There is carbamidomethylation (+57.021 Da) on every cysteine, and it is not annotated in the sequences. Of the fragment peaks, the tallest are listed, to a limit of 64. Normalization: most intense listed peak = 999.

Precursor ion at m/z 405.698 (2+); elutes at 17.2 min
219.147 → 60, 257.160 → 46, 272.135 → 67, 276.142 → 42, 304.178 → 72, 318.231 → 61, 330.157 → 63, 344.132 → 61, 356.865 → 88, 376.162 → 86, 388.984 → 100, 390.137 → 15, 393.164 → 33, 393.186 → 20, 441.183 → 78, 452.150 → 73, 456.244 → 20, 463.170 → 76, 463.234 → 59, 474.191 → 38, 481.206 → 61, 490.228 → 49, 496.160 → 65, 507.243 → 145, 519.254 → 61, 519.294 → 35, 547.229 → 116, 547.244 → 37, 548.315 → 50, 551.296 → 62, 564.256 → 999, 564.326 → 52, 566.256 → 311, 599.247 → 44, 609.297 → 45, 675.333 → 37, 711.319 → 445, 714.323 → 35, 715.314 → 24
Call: VFGNSMR
Match confidence: confident, 98%
Modified residues: none
Molecular formula: C34H55N11O10S
Calculated mass: 809.3854 Da
Matched intensity: 49%
Bonds covered: 4 of 6
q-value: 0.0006
Source protein: RagB/SusD domain protein (Fjoh_2044, A5FI96)
Residues: 218-224
Measured neutral mass: 809.381 Da
Stretches of unproven order: S5-R7
What each peak is:
564.256	y5+
711.319	y6+
507.243	y4+
547.229	y5-NH3+
376.162	y3-NH3+
219.147	a2+
393.186	y3+

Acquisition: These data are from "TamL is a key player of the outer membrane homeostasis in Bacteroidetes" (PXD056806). The sample is from Flavobacterium johnsoniae. The digestion used trypsin. Source instrument: timsTOF Pro.